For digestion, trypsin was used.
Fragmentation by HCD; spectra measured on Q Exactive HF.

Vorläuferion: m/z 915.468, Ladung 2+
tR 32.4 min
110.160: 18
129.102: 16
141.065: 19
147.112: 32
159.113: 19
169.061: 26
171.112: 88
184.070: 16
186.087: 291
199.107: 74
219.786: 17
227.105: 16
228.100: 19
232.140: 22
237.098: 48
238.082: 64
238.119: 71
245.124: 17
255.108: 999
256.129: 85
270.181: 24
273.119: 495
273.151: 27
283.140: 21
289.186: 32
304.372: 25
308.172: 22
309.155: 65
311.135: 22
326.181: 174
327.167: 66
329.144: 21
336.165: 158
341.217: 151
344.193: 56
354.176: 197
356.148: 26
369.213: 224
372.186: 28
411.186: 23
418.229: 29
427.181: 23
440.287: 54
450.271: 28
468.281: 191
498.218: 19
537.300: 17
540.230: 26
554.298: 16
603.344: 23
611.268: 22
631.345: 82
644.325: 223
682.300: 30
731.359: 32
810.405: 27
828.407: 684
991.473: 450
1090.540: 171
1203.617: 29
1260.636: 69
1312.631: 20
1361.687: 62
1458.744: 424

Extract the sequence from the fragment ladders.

At charge 2+, a precursor m/z of 915.468 gives a neutral mass of 1828.921 Da.

y-ion ladder, read starting at the C-terminus, from H2O plus a proton (19.018):
y1 147.112: +128.094 = K
y3 289.186: +142.074 = maybe A + A
y4 418.229: +129.043 = E
y6 644.325: +226.096 = a gap (could be E + P, in either order)
y7 731.359: +87.034 = S
y8 828.407: +97.048 = P
y9 991.473: +163.066 = Y
y10 1090.540: +99.067 = V
y11 1203.617: +113.077 = L/I
y12 1260.636: +57.019 = G
y13 1361.687: +101.051 = T
y14 1458.744: +97.057 = P
Intact peptide (MH+) less the final y ion: 371.18 = a gap, left open

In the b series, reading runs from the N-terminus and begins at a proton (1.007):
b2 186.087: +185.080 = a gap (could be A + N, or G + Q, in either order)
b3 273.119: +87.032 = S
b4 372.186: +99.067 = V

Putting the steps together: <gap 185.080>SVPTGLVYPS<gap 226.096>E<gap 142.074>K. This is not a full sequence. Any L could be I.

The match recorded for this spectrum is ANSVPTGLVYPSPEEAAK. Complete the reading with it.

Gap 185.080 -> AN (185.080)
Gap 226.096 -> PE (226.095)
Gap 142.074 -> AA (142.074)
Peptide mass: 1828.921 Da (calculated).

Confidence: secure, 99%
Identified fragments:
| m/z | ion |
|---|---|
| 129.102 | y1-H2O |
| 147.112 | y1 |
| 169.061 | b2-NH3 |
| 171.112 | int. GL |
| 186.087 | b2 |
| 199.107 | int. PT |
| 238.119 | int. PTG-H2O |
| 245.124 | a3 |
| 255.108 | b3-H2O |
| 256.129 | int. PTG |
| 270.181 | int. GLV |
| 273.119 | b3 |
| 289.186 | y3 |
| 344.193 | a4 |
| 354.176 | b4-H2O |
| 369.213 | int. PTGL |
| 372.186 | b4 |
| 411.186 | int. PSPE |
| 418.229 | y4 |
| 427.181 | int. PEEA |
| 468.281 | int. PTGLV |
| 498.218 | int. PEEAA |
| 540.230 | int. PSPEE |
| 611.268 | int. PSPEEA |
| 631.345 | int. PTGLVY |
| 644.325 | y6 |
| 731.359 | y7 |
| 810.405 | y8-H2O |
| 828.407 | y8 |
| 991.473 | y9 |
| 1090.540 | y10 |
| 1203.617 | y11 |
| 1260.636 | y12 |
| 1361.687 | y13 |
| 1458.744 | y14 |